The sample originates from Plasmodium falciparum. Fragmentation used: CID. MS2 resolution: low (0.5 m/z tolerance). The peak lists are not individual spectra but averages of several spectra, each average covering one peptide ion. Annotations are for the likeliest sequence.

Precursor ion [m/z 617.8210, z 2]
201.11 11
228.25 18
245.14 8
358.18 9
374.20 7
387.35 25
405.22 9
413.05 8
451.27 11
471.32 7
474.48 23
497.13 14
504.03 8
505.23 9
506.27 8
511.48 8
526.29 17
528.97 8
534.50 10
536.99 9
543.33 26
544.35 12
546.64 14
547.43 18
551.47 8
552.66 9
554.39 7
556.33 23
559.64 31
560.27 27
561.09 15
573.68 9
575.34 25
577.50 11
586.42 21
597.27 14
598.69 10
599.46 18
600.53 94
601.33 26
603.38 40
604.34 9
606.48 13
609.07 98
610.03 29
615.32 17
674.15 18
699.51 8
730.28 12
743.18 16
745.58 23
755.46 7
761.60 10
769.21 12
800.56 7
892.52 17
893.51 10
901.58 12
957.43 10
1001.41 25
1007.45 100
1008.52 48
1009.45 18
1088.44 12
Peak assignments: y9 1007.45 | precursor-H2O 2+ 609.07 | y9 isotope 1008.52 | y5 603.38 | b5-H2O 543.33 | y4 474.48 | y7 745.58 | y5-NH3 586.42 | b2 228.25 | b6-NH3 615.32 | y8 892.52 | b5-H2O isotope 544.35 | b10 1088.44 | b9-H2O 957.43 | y8 isotope 893.51 | y5 isotope 604.34
Proposed sequence: VQDM(ox)AAETILK
Match confidence: 99%
Formula: C52H91N13O19S
Explained intensity: 40%
Bonds covered: 6 of 10